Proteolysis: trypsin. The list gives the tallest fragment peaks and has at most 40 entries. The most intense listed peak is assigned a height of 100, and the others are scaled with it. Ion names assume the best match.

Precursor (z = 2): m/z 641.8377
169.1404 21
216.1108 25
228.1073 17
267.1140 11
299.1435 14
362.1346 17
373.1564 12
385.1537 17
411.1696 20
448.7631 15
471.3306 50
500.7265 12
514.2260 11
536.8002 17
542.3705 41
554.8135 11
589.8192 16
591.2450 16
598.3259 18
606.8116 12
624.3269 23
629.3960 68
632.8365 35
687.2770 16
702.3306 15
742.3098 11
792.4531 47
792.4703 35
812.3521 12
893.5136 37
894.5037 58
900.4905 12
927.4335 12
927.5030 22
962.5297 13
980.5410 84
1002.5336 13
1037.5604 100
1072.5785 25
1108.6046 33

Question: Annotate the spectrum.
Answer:
- 471.3306: y4
- 542.3705: y5 +A
- 629.3960: y6 +S
- 792.4531: y7 +Y
- 893.5136: y8 +T
- 980.5410: y9 +S
- 1037.5604: y10 +G
- 1108.6046: y11 +A
- 554.8135: y11^2
- 598.3259: y12^2 +S
- 812.3521: b9
- 962.5297: y9-H2O
- 632.8365: p-H2O^2

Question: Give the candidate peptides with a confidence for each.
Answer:
* SSAGSTYSAPVKK (99%)

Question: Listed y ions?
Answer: y4, y5, y6, y7, y8, y9, y10, y11 and y12.